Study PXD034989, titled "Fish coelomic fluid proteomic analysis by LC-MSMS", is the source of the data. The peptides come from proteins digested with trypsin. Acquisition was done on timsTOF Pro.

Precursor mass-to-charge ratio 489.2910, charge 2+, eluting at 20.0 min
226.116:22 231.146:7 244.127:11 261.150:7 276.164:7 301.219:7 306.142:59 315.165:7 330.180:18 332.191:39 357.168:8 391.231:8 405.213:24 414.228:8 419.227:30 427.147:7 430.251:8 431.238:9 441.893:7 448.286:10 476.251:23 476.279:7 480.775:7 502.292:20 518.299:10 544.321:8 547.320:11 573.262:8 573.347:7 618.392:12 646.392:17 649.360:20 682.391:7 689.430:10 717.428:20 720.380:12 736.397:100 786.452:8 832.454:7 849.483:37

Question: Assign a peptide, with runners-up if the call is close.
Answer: KLSFAVANK [near certain, 99%]

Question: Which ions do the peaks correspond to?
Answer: 332.19 (y3); 502.29 (y5); 649.36 (y6); 736.40 (y7); 849.48 (y8); 476.28 (b4); 547.32 (b5); 646.39 (b6); 717.43 (b7); 244.13 (y2-NH3); 315.17 (y3-NH3); 414.23 (y4-NH3); 832.45 (y8-NH3); 301.22 (a3); 448.29 (a4); 618.39 (a6); 689.43 (a7); 480.78 (p-NH3^2); 306.14 (SFA internal); 405.21 (SFAV internal); 419.23 (LSFA internal)

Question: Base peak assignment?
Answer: m/z 736.397: y7, the last 7 residues (SFAVANK), charge 1+.

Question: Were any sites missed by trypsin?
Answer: Cleavage did not occur after K1; the total is 1.

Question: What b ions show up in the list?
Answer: b4, b5, b6 and b7.